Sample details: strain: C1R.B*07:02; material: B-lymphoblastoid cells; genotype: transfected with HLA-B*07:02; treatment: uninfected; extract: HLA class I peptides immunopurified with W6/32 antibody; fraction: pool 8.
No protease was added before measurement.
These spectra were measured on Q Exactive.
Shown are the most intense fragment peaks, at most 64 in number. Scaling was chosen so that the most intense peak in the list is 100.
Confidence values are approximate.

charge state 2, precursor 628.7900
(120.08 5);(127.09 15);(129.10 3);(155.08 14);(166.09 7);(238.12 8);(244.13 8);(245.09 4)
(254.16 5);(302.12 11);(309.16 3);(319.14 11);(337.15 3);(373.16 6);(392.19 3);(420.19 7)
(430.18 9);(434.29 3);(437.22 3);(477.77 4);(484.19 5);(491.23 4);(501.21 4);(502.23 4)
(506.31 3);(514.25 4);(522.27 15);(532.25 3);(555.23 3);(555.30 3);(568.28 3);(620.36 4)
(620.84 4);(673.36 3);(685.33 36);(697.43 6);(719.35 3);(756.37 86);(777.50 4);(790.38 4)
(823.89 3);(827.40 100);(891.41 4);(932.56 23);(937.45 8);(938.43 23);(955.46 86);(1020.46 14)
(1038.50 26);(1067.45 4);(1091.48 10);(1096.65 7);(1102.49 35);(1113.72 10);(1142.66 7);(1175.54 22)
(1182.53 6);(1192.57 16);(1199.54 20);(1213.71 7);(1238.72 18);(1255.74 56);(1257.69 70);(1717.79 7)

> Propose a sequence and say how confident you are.
GPM(+15.99)QAAYREAF [confident, 99%]

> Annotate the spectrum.
120.08  F immonium
127.09  a2
155.08  b2
166.09  y1
238.12  b3-CH4SO
245.09  internal-PM(+15.99)
302.12  b3
373.16  internal-PM(+15.99)Q
430.18  b4
437.22  b5-CH4SO
484.19  b5-NH3
501.21  b5
522.27  y4
555.23  b6-NH3
685.33  y5
756.37  y6
827.40  y7
891.41  b8
937.45  y8-H2O
938.43  y8-NH3
955.46  y8
1020.46  b9
1038.50  y9-CH4SO
1102.49  y9
1182.53  y10-NH3
1199.54  y10

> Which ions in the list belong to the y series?
y1, y4, y5, y6, y7, y8, y9 and y10.

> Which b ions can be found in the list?
b2, b3, b4, b5, b8 and b9.